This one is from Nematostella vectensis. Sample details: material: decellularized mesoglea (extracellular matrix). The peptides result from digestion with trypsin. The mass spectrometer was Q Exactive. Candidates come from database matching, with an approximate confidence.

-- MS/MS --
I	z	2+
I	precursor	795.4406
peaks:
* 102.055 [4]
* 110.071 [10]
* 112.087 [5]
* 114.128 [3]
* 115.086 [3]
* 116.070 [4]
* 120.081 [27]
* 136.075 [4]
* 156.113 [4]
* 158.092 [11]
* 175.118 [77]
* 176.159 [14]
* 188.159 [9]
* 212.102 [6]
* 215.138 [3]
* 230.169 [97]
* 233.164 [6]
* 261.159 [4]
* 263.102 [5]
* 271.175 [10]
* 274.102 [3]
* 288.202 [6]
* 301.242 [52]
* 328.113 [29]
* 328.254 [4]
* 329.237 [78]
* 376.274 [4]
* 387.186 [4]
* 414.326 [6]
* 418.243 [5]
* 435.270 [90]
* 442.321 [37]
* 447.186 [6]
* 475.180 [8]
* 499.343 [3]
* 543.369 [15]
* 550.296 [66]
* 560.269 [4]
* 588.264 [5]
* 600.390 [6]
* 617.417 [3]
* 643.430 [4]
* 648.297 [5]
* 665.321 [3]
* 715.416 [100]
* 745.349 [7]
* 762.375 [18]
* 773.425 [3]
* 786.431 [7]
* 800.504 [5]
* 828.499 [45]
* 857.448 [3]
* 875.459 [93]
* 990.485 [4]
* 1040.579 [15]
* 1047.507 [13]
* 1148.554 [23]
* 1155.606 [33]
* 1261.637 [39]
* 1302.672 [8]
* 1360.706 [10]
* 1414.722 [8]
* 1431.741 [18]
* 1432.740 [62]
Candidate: [TMT6plex]-VLTGDLPDDFLR, 99%
Mods: a TMT 6/10/11-plex tag on the N-terminus; Calculated monoisotopic mass: 1588.8664 Da; Precursor error: +0.2 ppm; Share of listed intensity explained: 85%; Protein's organism: Nematostella vectensis; Observed mass: 1588.867 Da
Explained peaks: 175.12 [y1], 288.20 [y2], 435.27 [y3], 550.30 [y4], 665.32 [y5], 762.38 [y6], 875.46 [y7], 990.49 [y8], 1047.51 [y9], 1148.55 [y10], 1261.64 [y11], 329.24 [b1], 442.32 [b2], 543.37 [b3], 600.39 [b4], 715.42 [b5], 828.50 [b6], 1040.58 [b8], 1155.61 [b9], 1302.67 [b10], 158.09 [y1-NH3], 271.18 [y2-NH3], 418.24 [y3-NH3], 648.30 [y5-NH3], 745.35 [y6-NH3], 857.45 [y7-H2O], 301.24 [a1], 414.33 [a2], 800.50 [a6], 786.43 [precursor-H2O^2+], 215.14 [internal LT], 233.16 [internal FL-CO], 261.16 [internal FL], 263.10 [internal DF], 274.10 [internal TGD], 328.11 [internal PDD], 387.19 [internal LTGD], 475.18 [internal PDDF], 588.26 [internal PDDFL], 112.09 [imm(R-NH3)], 120.08 [imm(F)], 230.17 [whole tag]